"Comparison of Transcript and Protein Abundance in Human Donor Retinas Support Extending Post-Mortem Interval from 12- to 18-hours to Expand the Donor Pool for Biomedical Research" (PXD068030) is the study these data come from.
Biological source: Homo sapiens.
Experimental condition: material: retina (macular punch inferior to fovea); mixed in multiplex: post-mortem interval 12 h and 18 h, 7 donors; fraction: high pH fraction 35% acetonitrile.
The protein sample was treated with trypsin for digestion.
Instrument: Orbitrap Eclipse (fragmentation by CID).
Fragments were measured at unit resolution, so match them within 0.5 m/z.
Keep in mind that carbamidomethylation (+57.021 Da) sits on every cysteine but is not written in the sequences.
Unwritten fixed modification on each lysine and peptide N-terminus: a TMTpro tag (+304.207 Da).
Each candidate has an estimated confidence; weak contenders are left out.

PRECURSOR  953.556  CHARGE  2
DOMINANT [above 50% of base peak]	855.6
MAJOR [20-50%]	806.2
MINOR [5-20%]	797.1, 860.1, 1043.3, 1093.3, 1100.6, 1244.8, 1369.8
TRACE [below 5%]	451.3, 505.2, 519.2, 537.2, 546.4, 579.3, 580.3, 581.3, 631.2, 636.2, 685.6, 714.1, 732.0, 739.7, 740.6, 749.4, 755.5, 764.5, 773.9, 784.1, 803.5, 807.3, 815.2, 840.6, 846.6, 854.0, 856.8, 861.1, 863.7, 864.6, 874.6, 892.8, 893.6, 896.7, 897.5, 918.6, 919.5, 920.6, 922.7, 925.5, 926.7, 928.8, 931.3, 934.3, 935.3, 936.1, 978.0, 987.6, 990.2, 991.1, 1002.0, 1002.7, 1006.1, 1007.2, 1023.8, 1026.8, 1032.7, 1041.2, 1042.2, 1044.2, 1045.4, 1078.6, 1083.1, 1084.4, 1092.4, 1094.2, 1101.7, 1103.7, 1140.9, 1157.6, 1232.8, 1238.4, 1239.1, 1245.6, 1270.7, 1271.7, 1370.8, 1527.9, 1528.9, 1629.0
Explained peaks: y5 537.2, y6 +V 636.2, y8 +GL 806.2, y9 +L 919.5, b6 803.5, b7 +A 874.6, b8 +L 987.6, b9 +L 1100.6, b11 +GL 1270.7, b12 +V 1369.8, y8 M+1 807.3, y9 M+1 920.6, b9 M+1 1101.7, b11 M+1 1271.7, b12 M+1 1370.8
Sequence: GALGSIALLGLVGTTVC (99%)
Chemical formula: C78[13C]7H149N19[15N]2O25S | Calculated mass: 1905.0930 Da | Intensity explained: 24% | From protein: Glutathione S-transferase 3, mitochondrial (MGST3, O14880) | Position in protein: 115-131 | Species: Homo sapiens | Neutral mass: 1905.097 Da